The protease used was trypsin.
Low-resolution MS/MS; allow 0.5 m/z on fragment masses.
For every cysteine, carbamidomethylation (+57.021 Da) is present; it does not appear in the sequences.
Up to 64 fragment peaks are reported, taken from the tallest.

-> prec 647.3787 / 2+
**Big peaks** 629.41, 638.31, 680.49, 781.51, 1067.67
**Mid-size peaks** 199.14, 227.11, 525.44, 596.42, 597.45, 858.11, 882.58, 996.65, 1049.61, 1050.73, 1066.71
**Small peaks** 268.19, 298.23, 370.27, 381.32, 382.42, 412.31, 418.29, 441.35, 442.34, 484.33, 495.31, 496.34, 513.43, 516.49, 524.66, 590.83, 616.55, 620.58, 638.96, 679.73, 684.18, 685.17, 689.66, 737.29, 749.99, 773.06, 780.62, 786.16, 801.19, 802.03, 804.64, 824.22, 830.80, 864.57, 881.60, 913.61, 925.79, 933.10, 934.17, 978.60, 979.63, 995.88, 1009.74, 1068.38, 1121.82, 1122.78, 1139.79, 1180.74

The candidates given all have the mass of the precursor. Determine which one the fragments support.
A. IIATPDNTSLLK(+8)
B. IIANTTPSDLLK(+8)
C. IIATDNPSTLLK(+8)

B - IIANTTPSDLLK(+8). For the b and y ions, the match counts are 11 for A, 17 for B and 11 for C.

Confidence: very strong, 99%
Assigned peaks:
199.14	a2
227.11	b2
268.19	y2
298.23	b3
381.32	y3
412.31	b4
495.31	b5-H2O
513.43	b5
525.44	y10-H2O²⁺
590.83	y11²⁺
596.42	b6-H2O
638.31	p-H2O²⁺
680.49	y6
780.62	b8-H2O
781.51	y7
864.57	y8-H2O
882.58	y8
913.61	b9
978.60	y9-H2O
996.65	y9
1049.61	y10-H2O
1067.67	y10
1121.82	b11-H2O
1139.79	b11
1180.74	y11